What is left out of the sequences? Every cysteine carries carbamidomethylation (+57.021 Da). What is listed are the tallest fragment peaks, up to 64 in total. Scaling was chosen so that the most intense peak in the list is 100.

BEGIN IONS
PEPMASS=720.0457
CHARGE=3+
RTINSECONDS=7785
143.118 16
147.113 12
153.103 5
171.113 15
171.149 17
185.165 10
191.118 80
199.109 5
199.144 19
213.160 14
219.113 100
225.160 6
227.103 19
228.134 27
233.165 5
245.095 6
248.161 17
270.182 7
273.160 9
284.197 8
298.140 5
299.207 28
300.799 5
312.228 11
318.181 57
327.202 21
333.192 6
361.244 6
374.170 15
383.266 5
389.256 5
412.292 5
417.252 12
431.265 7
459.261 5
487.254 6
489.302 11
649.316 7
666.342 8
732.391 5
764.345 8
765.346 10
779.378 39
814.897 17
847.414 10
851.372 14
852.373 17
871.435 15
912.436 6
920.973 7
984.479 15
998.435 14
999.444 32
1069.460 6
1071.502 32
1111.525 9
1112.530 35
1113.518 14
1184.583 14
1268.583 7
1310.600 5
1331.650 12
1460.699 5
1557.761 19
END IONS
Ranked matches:
1. AFVVLAPEFLSHDQDQLTK	99%
Modified residues: none
Elemental formula: C99H152N24O30
Theoretical neutral mass: 2157.1106 Da
Mass error: +2.2 ppm
Matched intensity: 64%
Cleavages seen: 16 of 18
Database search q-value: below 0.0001
Neutral mass: 2157.115 Da
Residues whose order the peaks leave open: A1-F2, Q14-D15
Peak assignments: {"y1": 147.113, "y2": 248.161, "y3": 361.244, "y4": 489.302, "y6": 732.391, "y7": 847.414, "y8": 984.479, "y9": 1071.502, "y10": 1184.583, "y11": 1331.650, "y11++": 666.342, "y12": 1460.699, "y13": 1557.761, "y13++": 779.378, "y14++": 814.897, "y15++": 871.435, "y16++": 920.973, "b2": 219.113, "b3": 318.181, "b4": 417.252, "a2": 191.118, "a4": 389.256, "VV-CO internal": 171.149, "VL-CO internal": 185.165, "PE-CO internal": 199.109, "VV internal": 199.144, "VL internal": 213.160, "PE internal": 227.103, "VLA internal": 284.197, "APE internal": 298.140, "VVL internal": 312.228, "PEF internal": 374.170, "VVLA internal": 383.266, "PEFL internal": 487.254}

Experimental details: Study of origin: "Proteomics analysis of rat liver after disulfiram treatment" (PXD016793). Biological source: Rattus norvegicus. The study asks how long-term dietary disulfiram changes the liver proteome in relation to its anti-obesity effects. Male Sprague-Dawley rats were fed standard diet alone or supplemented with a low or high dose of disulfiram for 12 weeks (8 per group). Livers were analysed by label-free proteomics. Recorded for this sample: strain: Sprague-Dawley; material: liver; treatment: none (standard diet alone); dose: 0 mg/kg body weight; medium: standard diet; time: 12 weeks. The peptides come from proteins digested with trypsin. Instrument = Q Exactive; fragmentation = HCD.